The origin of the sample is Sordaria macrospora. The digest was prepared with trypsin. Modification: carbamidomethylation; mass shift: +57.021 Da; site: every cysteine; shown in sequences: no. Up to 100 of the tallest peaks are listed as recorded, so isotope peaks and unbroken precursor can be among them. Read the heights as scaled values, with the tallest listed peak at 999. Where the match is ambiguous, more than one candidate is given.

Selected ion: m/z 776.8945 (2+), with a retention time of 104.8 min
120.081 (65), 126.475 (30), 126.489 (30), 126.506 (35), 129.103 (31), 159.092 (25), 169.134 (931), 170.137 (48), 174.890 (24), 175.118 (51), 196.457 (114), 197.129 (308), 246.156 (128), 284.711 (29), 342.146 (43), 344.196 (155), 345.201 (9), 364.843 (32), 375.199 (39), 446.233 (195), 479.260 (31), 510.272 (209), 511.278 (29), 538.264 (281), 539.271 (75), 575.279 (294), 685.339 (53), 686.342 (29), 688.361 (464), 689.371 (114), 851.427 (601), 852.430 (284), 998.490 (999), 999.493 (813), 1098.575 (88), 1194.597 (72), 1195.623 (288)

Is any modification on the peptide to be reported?
No, there is none to report.

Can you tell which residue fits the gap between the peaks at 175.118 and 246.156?
They sit 71.038 apart, and that matches alanine (A) (residue mass 71.037).

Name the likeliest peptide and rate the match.
- QVMPVFYLEAEAR	firm, 99%

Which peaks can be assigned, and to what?
- 175.118: y1
- 246.156: y2
- 375.199: y3
- 446.233: y4
- 575.279: y5
- 688.361: y6
- 851.427: y7
- 998.490: y8
- 1194.597: y10
- 342.146: b3-NH3
- 538.264: b5-NH3
- 685.339: b6-NH3
- 169.134: internal PV-CO
- 197.129: internal PV
- 344.196: internal PVF
- 120.081: immonium F
- 170.137: internal PV-CO isotope
- 345.201: internal PVF isotope
- 539.271: b5-NH3 isotope
- 686.342: b6-NH3 isotope
- 689.371: y6 isotope
- 852.430: y7 isotope
- 999.493: y8 isotope

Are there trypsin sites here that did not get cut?
Zero.

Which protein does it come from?
Pyruvate decarboxylase (SMACR_04539, A0A8S8ZR47), residues 335 to 347.

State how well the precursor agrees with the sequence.
The m/z should be 776.8951 in theory, so the error is -0.7 ppm.

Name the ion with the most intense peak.
m/z 998.490 corresponds to y8, i.e. the last 8 residues (FYLEAEAR), charge 1+.